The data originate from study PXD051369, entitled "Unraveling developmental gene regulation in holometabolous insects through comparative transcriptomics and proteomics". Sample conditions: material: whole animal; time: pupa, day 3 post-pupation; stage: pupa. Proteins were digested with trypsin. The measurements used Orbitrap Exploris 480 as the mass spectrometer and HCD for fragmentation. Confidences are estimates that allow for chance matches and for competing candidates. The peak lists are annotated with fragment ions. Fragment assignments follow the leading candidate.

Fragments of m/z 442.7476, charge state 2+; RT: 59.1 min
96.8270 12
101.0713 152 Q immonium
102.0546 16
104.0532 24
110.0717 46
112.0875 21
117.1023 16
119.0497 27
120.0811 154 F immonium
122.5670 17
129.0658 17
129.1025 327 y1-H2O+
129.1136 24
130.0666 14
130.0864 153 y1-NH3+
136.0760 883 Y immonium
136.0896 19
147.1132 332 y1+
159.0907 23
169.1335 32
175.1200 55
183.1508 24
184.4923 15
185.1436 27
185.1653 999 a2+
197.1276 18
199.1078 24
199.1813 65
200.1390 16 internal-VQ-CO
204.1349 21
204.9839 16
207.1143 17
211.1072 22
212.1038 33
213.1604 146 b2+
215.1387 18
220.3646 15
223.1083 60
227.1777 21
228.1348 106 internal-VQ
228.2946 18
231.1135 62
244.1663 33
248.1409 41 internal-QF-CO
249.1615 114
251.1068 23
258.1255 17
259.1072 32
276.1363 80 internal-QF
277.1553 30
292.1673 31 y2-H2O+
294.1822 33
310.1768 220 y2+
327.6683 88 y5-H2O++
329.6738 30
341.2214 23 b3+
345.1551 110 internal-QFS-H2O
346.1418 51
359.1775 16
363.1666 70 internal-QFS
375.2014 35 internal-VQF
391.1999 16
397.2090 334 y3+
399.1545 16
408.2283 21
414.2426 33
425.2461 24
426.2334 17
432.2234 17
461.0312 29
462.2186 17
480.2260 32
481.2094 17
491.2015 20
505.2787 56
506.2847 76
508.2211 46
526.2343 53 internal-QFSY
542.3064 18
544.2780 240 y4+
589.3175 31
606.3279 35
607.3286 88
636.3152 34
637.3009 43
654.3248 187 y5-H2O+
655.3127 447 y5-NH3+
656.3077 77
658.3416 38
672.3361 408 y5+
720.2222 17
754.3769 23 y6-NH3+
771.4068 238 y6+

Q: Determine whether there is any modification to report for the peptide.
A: No, nothing to report.

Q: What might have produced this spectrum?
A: LVQFSYK
Chance of being right: 99%

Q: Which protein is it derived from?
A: Fumarylacetoacetate hydrolase isoform B (Q2F600), residues 45 to 51 (other genes whose proteins hold it: 1).

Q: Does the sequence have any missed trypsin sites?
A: Zero.

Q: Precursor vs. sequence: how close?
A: Error +0.3 ppm vs. calculated m/z 442.7475.